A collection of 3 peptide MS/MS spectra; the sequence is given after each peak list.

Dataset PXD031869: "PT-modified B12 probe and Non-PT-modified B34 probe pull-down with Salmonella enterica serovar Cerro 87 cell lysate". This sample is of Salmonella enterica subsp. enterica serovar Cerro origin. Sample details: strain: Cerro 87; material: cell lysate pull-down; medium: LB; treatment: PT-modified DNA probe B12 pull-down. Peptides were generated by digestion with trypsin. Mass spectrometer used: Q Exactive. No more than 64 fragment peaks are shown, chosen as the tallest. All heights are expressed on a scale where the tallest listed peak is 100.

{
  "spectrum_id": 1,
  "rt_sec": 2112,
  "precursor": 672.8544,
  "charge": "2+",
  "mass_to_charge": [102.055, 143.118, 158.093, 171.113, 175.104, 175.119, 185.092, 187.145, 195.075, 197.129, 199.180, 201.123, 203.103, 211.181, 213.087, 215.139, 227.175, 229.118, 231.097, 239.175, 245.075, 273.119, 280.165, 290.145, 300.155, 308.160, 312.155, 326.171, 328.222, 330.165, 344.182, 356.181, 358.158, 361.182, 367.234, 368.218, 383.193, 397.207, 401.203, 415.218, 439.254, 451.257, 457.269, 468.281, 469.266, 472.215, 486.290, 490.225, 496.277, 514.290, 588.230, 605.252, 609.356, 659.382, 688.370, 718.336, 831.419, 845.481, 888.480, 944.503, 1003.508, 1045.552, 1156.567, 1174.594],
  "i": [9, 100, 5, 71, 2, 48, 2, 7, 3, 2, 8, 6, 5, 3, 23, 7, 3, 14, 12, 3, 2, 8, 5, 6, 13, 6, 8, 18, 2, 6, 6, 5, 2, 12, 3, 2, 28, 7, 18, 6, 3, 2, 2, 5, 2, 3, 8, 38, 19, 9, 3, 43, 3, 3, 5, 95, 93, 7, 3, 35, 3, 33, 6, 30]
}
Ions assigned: 175.119 [y1] | 290.145 [y2] | 361.182 [y3] | 490.225 [y4] | 605.252 [y5] | 718.336 [y6] | 831.419 [y7] | 944.503 [y8] | 1045.552 [y9] | 1174.594 [y10] | 171.113 [b2] | 300.155 [b3] | 401.203 [b4] | 514.290 [b5] | 158.093 [y1-NH3] | 273.119 [y2-NH3] | 472.215 [y4-H2O] | 588.230 [y5-NH3] | 383.193 [b4-H2O] | 496.277 [b5-H2O] | 609.356 [b6-H2O] | 143.118 [a2] | 486.290 [a5] | 187.145 [internal TL-CO] | 197.129 [internal TL-H2O] | 199.180 [internal LI-CO] | 201.123 [internal VE-CO] | 203.103 [internal ET-CO] | 213.087 [internal ET-H2O] | 215.139 [internal TL] | 227.175 [internal LI] | 229.118 [internal VE] | 231.097 [internal ET] | 245.075 [internal DE] | 312.155 [internal VET-H2O] | 326.171 [internal ETL-H2O] | 328.222 [internal TLI] | 330.165 [internal VET] | 344.182 [internal ETL] | 358.158 [internal LDE] | 457.269 [internal ETLI] | 102.055 [imm(E)]
Candidates, best first:
#1 AVETLILDEADR	very high
PTMs: none | Monoisotopic mass: 1343.6933 Da | Error: +0.7 ppm | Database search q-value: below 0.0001

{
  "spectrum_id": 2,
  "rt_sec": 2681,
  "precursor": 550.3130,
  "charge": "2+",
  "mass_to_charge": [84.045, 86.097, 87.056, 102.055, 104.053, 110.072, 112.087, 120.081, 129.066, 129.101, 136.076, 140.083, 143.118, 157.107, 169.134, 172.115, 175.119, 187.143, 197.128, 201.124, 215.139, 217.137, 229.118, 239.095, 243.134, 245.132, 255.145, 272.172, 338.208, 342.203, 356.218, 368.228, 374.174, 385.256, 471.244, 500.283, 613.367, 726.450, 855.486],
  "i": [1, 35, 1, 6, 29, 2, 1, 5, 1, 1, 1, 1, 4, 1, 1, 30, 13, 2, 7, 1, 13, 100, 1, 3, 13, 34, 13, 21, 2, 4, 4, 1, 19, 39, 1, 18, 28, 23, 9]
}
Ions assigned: 500.283 [y5] | 613.367 [y6] | 726.450 [y7] | 855.486 [y8] | 245.132 [b2] | 374.174 [b3] | 129.101 [y1-H2O] | 217.137 [a2] | 215.139 [internal LE-CO] | 243.134 [internal LE] | 338.208 [internal LEI-H2O] | 356.218 [internal LEI] | 84.045 [imm(E-H2O)] | 86.097 [imm(L/I)] | 102.055 [imm(E)] | 104.053 [imm(M)]
Candidates, best first:
#1 MLEIIPAQGK	high
PTMs: none | Monoisotopic mass: 1098.6107 Da | Error: +0.7 ppm | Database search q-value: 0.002 | Organism: Salmonella typhi

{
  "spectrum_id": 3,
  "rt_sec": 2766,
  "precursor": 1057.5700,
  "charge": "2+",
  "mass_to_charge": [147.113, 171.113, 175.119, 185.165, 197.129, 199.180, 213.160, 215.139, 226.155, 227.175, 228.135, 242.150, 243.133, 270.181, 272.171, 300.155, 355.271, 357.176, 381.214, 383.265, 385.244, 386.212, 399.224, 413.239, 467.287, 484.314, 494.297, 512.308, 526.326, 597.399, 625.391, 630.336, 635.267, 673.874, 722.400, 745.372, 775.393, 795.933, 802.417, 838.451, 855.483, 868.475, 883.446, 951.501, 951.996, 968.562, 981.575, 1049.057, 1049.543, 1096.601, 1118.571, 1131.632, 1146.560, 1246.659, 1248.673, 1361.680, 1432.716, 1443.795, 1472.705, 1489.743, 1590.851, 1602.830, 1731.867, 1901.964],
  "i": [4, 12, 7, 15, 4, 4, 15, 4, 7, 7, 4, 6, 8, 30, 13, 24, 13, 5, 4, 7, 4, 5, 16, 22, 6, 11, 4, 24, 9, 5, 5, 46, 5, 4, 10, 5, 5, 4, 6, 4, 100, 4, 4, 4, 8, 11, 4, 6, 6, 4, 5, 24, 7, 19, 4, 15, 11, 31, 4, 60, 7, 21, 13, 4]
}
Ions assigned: 175.119 [y1] | 272.171 [y2] | 386.212 [y3] | 630.336 [y5] | 855.483 [y7] | 968.562 [y8] | 1131.632 [y9] | 1246.659 [y10] | 1361.680 [y11] | 1432.716 [y12] | 1489.743 [y13] | 745.372 [y13++] | 1602.830 [y14] | 1731.867 [y15] | 1901.964 [y17] | 951.501 [y17++] | 213.160 [b2] | 270.181 [b3] | 383.265 [b4] | 512.308 [b5] | 625.391 [b6] | 868.475 [b9] | 1146.560 [b11] | 838.451 [y7-NH3] | 1472.705 [y13-NH3] | 494.297 [b5-H2O] | 185.165 [a2] | 355.271 [a4] | 484.314 [a5] | 597.399 [a6] | 1118.571 [a11] | 1049.057 [precursor-NH3++] | 171.113 [internal GL] | 215.139 [internal LE-CO] | 226.155 [internal PK] | 242.150 [internal IGA] | 243.133 [internal LE] | 300.155 [internal GLE] | 357.176 [internal IGAD] | 399.224 [internal VGLE] | 413.239 [internal GLEI] | 951.996 [y17++ 13C]
Candidates, best first:
#1 IVGLEIGADDYIPKPFNPR	very high
PTMs: none | Monoisotopic mass: 2113.1208 Da | Error: +2.2 ppm | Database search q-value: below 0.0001